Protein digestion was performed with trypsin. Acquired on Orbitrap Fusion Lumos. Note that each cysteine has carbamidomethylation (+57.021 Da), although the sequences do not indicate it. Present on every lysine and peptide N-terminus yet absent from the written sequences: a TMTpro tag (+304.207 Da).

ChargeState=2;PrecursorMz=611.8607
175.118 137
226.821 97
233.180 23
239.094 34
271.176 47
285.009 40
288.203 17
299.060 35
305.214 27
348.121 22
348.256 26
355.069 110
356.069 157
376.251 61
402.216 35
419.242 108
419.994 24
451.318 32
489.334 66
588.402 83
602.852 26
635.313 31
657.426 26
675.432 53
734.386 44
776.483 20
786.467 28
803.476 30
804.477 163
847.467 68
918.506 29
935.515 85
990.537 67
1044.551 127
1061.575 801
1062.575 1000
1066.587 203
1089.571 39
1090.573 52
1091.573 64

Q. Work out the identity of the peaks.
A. 175.12 (y1) | 271.18 (y2-NH3) | 288.20 (y2) | 305.21 (cleaved tag) | 348.12 (int SEM) | 348.26 (a1) | 376.25 (b1) | 402.22 (y3-NH3) | 419.24 (y3) | 489.33 (b2) | 588.40 (b3) | 602.85 (precursor-H2O++) | 635.31 (y5) | 657.43 (b4-H2O) | 675.43 (b4) | 734.39 (y6) | 776.48 (a5) | 786.47 (b5-H2O) | 804.48 (b5) | 847.47 (y7) | 935.52 (b6)

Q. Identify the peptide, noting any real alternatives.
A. ALVSEMLR
Estimated probability: 99%
Alternatives: none

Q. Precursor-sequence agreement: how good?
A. The computed m/z is 611.8611; the error is therefore -0.6 ppm.

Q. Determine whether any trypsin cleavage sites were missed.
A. Missed sites: 0.

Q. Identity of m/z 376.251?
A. For m/z 376.251, the assignment is b1: the first residue (A), charge 1+.